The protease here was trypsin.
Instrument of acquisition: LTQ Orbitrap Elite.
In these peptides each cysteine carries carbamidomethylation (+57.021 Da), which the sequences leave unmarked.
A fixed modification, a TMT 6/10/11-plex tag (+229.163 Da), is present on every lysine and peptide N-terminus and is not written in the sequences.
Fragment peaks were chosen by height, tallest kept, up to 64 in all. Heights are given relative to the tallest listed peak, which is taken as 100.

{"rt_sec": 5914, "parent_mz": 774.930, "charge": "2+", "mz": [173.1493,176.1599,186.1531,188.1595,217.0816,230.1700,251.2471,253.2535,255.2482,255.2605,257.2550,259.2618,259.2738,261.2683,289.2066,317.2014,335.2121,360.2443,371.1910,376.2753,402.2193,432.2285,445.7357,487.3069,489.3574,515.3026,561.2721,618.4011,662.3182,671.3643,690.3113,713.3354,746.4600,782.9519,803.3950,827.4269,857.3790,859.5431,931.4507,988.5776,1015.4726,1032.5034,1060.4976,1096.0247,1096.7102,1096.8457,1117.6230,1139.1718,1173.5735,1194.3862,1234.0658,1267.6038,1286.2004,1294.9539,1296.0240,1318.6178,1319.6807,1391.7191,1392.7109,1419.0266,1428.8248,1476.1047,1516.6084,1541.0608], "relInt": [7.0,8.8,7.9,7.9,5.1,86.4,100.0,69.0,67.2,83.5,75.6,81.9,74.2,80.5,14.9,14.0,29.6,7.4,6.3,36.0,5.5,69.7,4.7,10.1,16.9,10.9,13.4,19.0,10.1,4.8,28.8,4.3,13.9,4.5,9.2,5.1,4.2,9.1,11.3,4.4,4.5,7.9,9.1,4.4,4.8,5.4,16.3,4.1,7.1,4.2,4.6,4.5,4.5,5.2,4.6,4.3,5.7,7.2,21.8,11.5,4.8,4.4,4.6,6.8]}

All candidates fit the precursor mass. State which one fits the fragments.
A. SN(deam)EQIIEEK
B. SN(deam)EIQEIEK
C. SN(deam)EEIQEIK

C
Matching b and y ions: 7 for A, 9 for B and 15 for C.

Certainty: 99%
Assigned peaks:
230.1700: whole tag
432.2285: b2+
376.2753: y1+
690.3113: b4+
618.4011: y3+
489.3574: y2+
1117.6230: y7+
289.2066: a1+
317.2014: b1+
746.4600: y4+
561.2721: b3+
931.4507: b6+
662.3182: a4+
803.3950: b5+
859.5431: y5+
1060.4976: b7+
1032.5034: a7+
1173.5735: b8+
371.1910: internal EIQ
988.5776: y6+